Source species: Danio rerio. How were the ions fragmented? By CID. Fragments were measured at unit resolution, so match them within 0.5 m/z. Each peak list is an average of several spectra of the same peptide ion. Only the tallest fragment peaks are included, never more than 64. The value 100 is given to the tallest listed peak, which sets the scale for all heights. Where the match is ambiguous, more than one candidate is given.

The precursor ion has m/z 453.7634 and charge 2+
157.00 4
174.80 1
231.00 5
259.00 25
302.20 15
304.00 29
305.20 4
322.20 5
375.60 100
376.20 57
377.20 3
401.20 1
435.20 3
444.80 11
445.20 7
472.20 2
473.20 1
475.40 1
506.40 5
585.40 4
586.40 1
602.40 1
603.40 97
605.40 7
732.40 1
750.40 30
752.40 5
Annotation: 302.20 (y5(2+)); 304.00 (b3); 322.20 (y2); 375.60 (y6(2+)); 401.20 (b4); 435.20 (y3); 444.80 (parent-H2O(2+)); 472.20 (b5); 506.40 (y4); 585.40 (b6); 603.40 (y5); 750.40 (y6)
Rank 1: GVFPALFR [0.99]
Matched intensity: 71%
Bonds covered: 5 of 7